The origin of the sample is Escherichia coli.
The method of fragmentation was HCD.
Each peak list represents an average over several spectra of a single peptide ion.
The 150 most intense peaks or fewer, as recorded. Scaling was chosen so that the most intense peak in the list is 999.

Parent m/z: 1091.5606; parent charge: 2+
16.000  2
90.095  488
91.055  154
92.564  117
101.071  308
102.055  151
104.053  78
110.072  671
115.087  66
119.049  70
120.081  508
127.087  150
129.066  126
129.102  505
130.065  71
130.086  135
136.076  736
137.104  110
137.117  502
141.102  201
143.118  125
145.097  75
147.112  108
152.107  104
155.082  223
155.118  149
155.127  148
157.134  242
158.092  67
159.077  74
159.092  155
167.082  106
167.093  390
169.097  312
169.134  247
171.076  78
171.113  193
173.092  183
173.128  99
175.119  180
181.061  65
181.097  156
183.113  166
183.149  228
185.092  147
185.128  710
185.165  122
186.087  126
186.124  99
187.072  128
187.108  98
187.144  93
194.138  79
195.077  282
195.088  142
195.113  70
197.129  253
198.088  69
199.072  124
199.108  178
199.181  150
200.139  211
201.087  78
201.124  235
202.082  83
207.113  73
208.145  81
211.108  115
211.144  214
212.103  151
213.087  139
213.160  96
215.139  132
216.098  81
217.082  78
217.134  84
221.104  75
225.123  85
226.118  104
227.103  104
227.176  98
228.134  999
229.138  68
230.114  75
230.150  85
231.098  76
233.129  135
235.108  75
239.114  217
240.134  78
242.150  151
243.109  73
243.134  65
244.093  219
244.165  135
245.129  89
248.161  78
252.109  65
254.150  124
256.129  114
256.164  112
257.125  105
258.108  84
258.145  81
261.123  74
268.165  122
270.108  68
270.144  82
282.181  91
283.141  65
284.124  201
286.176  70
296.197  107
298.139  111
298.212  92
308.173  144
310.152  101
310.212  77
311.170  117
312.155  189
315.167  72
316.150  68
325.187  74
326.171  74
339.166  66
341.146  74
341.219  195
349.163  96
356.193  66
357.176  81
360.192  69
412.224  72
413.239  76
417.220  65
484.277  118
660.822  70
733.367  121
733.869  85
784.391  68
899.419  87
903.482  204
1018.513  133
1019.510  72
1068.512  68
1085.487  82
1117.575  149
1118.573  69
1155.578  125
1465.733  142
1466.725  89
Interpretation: INIIDTPGH[Carbamidomethyl]VDFTIEVER[Carbamidomethyl] (prob. 50%) or INIID[Carbamidomethyl]TPGHVDFTIEVER[Carbamidomethyl] (prob. 5%)
The doubt is over which residue is modified.
Assigned peaks (first sequence): 228.134 b(2), 341.219 b(3), 1018.513 b(9), 1117.575 b(10), 211.108 b(2)-NH3, 200.139 a(2), 102.055 Imm-E, 110.072 Imm-H, 120.081 Imm-F, 229.138 b(2) M+1, 1019.510 b(9) M+1, 1118.573 b(10) M+1